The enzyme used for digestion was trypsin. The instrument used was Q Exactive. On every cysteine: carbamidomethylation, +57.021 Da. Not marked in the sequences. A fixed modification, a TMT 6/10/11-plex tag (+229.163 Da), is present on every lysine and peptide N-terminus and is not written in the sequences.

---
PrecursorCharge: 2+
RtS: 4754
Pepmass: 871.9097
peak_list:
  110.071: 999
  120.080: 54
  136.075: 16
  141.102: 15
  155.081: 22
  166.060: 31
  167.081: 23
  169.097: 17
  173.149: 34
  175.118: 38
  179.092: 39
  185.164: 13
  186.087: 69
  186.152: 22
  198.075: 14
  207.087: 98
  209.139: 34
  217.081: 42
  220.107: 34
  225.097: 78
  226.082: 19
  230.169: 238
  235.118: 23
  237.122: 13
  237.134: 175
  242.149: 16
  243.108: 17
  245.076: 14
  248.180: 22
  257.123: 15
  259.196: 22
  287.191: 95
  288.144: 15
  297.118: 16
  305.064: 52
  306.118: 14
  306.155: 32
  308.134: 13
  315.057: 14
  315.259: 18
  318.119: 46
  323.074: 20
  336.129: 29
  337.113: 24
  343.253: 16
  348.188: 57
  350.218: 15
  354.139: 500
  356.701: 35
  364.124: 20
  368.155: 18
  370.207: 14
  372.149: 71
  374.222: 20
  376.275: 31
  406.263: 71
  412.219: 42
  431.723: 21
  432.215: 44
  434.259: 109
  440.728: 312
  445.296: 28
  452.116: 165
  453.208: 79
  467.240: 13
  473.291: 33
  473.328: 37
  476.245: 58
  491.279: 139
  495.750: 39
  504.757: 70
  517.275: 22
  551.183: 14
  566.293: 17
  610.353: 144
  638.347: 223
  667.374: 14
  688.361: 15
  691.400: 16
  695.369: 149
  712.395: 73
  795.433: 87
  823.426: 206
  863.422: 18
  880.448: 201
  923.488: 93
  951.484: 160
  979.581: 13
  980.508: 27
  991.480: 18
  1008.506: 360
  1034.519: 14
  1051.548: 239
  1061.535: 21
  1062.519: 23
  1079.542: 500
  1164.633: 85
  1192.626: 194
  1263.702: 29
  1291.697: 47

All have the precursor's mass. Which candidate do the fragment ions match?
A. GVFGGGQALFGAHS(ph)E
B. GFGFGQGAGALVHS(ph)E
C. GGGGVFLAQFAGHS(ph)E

Answer: B
Matched b and y ions: 4 for A, 15 for B and 4 for C.

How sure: 99%
Matched peaks:
- y2, 315.057
- y3, 452.116
- y4, 551.183
- b1, 287.191
- b2, 434.259
- b3, 491.279
- b4, 638.347
- b5, 695.369
- b6, 823.426
- b7, 880.448
- b8, 951.484
- b9, 1008.506
- b10, 1079.542
- b11, 1192.626
- b12, 1291.697
- y2-H3PO4, 217.081
- y3-H3PO4, 354.139
- y4-H3PO4, 453.208
- y5-H3PO4, 566.293
- b7-NH3, 863.422
- b9-NH3, 991.480
- b10-H2O, 1061.535
- b10-NH3, 1062.519
- a1, 259.196
- a2, 406.263
- a4, 610.353
- a5, 667.374
- a6, 795.433
- a8, 923.488
- a9, 980.508
- a10, 1051.548
- a11, 1164.633
- a12, 1263.702
- internal GQ, 186.087
- internal VH-CO, 209.139
- internal VH, 237.134
- internal GAL, 242.149
- internal GQG, 243.108
- internal QGA, 257.123
- internal HS(ph), 305.064
- internal LVH, 350.218
- immonium H, 110.071
- immonium F, 120.080
- tag ion, 230.169